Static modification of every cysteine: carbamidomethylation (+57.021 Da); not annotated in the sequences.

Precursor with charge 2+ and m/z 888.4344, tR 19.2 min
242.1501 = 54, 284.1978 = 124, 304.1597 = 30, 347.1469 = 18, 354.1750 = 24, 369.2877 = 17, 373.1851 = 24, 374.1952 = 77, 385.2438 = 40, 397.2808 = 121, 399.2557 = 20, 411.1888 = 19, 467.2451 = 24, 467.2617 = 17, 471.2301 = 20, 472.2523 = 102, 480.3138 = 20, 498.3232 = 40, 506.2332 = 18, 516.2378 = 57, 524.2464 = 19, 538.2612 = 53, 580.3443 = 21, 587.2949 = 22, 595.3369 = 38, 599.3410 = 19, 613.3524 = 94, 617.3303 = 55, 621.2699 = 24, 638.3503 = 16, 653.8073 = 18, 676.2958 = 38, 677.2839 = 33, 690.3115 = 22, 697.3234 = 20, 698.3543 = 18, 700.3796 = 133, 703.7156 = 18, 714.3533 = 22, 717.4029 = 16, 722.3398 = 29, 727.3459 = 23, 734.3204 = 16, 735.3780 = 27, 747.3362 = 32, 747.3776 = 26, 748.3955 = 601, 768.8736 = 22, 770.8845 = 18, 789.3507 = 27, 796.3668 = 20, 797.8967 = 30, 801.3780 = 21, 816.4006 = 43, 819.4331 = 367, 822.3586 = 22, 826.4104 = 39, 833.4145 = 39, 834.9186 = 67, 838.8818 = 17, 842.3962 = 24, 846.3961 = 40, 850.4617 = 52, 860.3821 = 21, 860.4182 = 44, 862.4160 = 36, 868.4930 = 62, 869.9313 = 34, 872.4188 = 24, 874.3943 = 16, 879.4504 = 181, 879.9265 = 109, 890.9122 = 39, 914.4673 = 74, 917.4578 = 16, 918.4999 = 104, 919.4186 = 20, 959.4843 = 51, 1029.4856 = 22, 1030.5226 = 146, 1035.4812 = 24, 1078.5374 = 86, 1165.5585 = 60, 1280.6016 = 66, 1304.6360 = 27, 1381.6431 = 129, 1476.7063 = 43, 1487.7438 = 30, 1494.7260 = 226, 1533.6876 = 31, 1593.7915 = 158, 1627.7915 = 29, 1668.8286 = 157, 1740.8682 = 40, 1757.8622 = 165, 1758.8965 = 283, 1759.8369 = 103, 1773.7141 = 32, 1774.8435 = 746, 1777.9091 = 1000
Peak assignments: no ion series assigned
Putative peptide: no reliable match

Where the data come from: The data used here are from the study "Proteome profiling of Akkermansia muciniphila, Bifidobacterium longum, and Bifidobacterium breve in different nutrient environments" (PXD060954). The sample is from Akkermansia muciniphila ATCC BAA-835. Conditions of this sample: strain: ATCC BAA-835; treatment: monoculture; medium: BHI base medium; material: cell pellet; time: 24 h. The protease used was trypsin. Mass spectrometer: timsTOF Pro.